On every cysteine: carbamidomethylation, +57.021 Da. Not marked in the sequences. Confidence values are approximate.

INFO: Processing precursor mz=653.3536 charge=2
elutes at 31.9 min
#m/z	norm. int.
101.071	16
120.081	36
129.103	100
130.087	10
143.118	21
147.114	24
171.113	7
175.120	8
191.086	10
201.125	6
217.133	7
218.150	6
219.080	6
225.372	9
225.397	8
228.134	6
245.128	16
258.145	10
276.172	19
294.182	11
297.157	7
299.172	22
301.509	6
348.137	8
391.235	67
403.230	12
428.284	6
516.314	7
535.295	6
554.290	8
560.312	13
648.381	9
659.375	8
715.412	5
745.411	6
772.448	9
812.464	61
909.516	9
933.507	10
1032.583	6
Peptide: MSFKPAQIGQAK
Reliability: 99%
Runners-up: none in contention
Modifications: none
Molecular formula: C58H96N16O16S
Intensity explained: 51%
Backbone bonds with an ion: 7 of 11
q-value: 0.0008
Protein: Dihydroorotase (pyrC, A0ABY6I269)
Position in protein: 352-363
Organism: Streptomyces peucetius
Measured neutral mass: 1304.693 Da
Order not shown by the fragments: M1-S2, F3-K4, A6-Q7, G9-Q10
Assignments:
ion	m/z
y1-H2O	129.103
y8	812.464
F immonium	120.081
y1	147.114
Q immonium	101.071
y4	403.230
a2	191.086
y1-NH3	130.087
b3-H2O	348.137
y5	516.314
int PAQ	297.157
y2	218.150
b2	219.080
y2-NH3	201.125
y7	715.412
Probably mixed in: AVQVHLVGEVQK/2 at m/z 653.88, with b2 171.113, b3 299.172, b6 648.381, y6 659.375, y8 909.516, b10 1032.583

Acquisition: Species of origin: Streptomyces peucetius subsp. caesius. The peptides result from digestion with trypsin. Instrument used: Q Exactive HF. Fragmentation used: HCD.